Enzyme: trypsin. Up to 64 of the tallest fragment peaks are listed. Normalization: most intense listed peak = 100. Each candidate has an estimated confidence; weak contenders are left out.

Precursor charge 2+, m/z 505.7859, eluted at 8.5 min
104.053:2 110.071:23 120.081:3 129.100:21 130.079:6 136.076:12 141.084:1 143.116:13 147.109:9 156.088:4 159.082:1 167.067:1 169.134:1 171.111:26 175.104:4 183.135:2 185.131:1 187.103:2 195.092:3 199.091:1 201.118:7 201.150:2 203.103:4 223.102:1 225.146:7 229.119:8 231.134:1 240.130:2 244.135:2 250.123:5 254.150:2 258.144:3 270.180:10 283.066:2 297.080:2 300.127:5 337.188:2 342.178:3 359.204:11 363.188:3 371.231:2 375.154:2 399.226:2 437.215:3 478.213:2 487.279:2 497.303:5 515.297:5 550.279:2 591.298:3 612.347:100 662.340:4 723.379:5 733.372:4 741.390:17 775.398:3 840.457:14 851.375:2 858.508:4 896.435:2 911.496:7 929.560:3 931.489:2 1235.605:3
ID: VAVEPGVPSR [99%]
Error: +1.6 ppm; Bonds covered: 6 of 9; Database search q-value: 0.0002; Order taken from the database: G6-V7, P8-R10
Marked peaks:
| m/z | ion |
|---|---|
| 359.20 | y3 |
| 515.30 | y5 |
| 612.35 | y6 |
| 741.39 | y7 |
| 840.46 | y8 |
| 911.50 | y9 |
| 171.11 | b2 |
| 270.18 | b3 |
| 399.23 | b4 |
| 342.18 | y3-NH3 |
| 723.38 | y7-H2O |
| 143.12 | a2 |
| 371.23 | a4 |
| 229.12 | internal-VE |
| 254.15 | internal-PGV |